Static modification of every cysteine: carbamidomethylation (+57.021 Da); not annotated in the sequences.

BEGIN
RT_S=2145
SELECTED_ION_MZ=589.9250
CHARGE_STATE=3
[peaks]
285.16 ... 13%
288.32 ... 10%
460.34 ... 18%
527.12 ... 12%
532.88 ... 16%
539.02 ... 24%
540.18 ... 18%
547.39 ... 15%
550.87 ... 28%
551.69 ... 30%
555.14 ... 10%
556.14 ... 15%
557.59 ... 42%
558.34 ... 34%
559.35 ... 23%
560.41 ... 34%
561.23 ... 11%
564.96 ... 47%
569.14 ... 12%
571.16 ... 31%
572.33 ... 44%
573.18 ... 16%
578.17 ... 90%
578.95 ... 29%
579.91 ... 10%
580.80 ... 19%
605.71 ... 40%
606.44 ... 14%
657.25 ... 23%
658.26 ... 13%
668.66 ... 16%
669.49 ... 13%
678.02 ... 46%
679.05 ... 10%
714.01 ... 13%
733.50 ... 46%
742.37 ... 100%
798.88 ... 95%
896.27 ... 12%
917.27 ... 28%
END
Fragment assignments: 285.16: b(3), 460.34: y(4)-H3PO4, 547.39: b(10)-H2O++, 556.14: b(10)++, 557.59: prec-H3PO4+++, 558.34: y(4), 571.16: y(14)+++, 605.71: b(11)++, 657.25: y(5), 658.26: y(5) M+1, 678.02: y(11)++, 714.01: b(13)-H3PO4++, 742.37: y(12)++, 798.88: y(13)++, 896.27: b(8)
Interpretation: GNLETHEDSQVFS[Phospho]PK [99%]
Mods: phosphorylation on S13
Chemical formula: C72H111N20O30P
Monoisotopic mass: 1766.7513 Da
Precursor error: +1.1 ppm
Backbone bonds with an ion: 7 of 14
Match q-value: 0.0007
Species: Mus musculus
Order taken from the database: T5-D8, S9-Q10, F12-K15

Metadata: Taxonomy: Mus musculus. Sample details: run type: fraction series; material: testis; extract: phosphopeptides, SCX-IMAC enrichment; fraction: 9. Proteolysis: trypsin. Spectra were acquired by CID fragmentation; the instrument was LTQ Orbitrap. Low-resolution MS/MS; allow 0.5 m/z on fragment masses.